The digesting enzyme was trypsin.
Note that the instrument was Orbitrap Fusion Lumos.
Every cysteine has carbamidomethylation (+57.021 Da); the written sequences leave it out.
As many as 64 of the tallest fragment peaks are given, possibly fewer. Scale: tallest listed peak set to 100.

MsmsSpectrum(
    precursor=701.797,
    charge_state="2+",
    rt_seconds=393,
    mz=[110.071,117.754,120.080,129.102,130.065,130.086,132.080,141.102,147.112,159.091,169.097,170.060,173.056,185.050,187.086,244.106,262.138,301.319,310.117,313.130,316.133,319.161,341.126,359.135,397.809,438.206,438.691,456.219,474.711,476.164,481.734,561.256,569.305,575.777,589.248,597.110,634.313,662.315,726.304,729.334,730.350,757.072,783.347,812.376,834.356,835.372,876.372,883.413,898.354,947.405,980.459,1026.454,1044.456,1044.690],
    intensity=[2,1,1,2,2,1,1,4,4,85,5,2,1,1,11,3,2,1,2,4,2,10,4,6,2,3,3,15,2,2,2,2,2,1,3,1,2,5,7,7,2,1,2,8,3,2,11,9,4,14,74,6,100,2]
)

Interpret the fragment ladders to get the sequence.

The neutral mass calculated from the precursor m/z 701.797 and charge 2+ is 1401.579 Da.

y ladder as read from the C-terminus, with water plus a proton (19.018) as the base:
y1 147.112: +128.094 = K
y2 262.138: +115.026 = D
y3 319.161: +57.023 = G
y4 456.219: +137.058 = H
y5 569.305: +113.086 = L/I
y6 729.334: +160.029 = C(+57.02)
y7 876.372: +147.038 = M(+15.99)
y8 947.405: +71.033 = A
y9 1044.456: +97.051 = P
How far from the last y ion to MH+? 358.13 = a stretch that the mass alone does not identify

In the b series, reading runs from the N-terminus and begins at a proton (1.007):
b2 173.056: +172.049 = a gap consistent with D + G
b3 359.135: +186.079 = W

Combined: <172.049>WPAM(ox)CLHGDK. These steps give only the mass of each gap. Mass does not tell L from I, so L stands for either.

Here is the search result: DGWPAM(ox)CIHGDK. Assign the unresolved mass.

DG accounts for the 172.049 gap (calc. 172.048).
Peptide mass: 1401.581 Da (calculated).

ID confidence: 99%
Interpreted peaks:
mz,ion
1044.456,y9
159.091,imm(W)
980.459,y9-CH4SO
456.219,y4
947.405,y8
876.372,y7
319.161,y3
883.413,y8-CH4SO
812.376,y7-CH4SO
729.334,y6
726.304,int. PAM(ox)CIH
359.135,b3
1026.454,y9-H2O
169.097,int. PA
147.112,y1
141.102,int. PA-CO
341.126,b3-H2O
589.248,int. PAM(ox)CI
438.206,y4-H2O
438.691,y7++
244.106,int. GW
316.133,int. PAM(ox)
569.305,y5
129.102,y1-H2O
476.164,int. PAM(ox)C
262.138,y2
110.071,imm(H)
310.117,int. HGD
173.056,b2
130.086,y1-NH3